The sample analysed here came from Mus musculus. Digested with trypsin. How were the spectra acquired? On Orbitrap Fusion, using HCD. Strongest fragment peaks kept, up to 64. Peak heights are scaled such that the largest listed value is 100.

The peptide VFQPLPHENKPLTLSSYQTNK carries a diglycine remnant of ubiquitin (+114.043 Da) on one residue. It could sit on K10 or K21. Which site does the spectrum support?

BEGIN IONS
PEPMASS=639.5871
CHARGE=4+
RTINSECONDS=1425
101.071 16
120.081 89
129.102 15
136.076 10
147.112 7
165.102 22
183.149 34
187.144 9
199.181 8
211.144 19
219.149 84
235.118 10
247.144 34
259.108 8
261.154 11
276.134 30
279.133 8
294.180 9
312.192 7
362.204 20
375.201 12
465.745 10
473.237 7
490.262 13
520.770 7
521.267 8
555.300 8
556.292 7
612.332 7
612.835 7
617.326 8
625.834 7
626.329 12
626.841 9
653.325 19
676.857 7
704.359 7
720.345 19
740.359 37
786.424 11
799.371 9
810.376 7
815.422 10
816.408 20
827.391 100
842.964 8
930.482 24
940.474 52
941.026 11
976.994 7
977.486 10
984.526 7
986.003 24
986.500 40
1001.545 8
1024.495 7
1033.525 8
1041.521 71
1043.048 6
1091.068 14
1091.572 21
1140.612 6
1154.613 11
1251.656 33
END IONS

Result: site K10, VFQPLPHENK[+114.0429]PLTLSSYQTNK. A fit to y7 at 827.391, y8 at 940.474 and y9 at 1041.521 is obtained with K10 and not with K21.

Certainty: secure
Peak labels: 827.391 y7; 120.081 Imm-F; 219.149 a2; 1041.521 y9; 940.474 y8; 986.500 y16^2 M+1; 740.359 y6; 247.144 b2; 183.149 int PL-CO; 1251.656 y11; 276.134 int FQ; 986.003 y16^2; 930.482 b8-H2O; 1091.572 y18^2 M+1; 362.204 y3; 211.144 int PL; 720.345 int PHENK[+114.0429]; 653.325 y5; 101.071 Imm-Q; 129.102 y1-H2O; 1091.068 y18^2; 490.262 y4; 375.201 b3; 626.329 y11^2; 261.154 y2; 1154.613 y10; 136.076 Imm-Y; 465.745 b8-H2O^2; 235.118 int PH; 977.486 y16-NH3^2; 294.180 int PLT-H2O; 521.267 y9^2; 617.326 y11-H2O^2; 1024.495 y9-NH3; 312.192 int PLT; 976.994 y16-H2O^2; 147.112 y1; 473.237 y4-NH3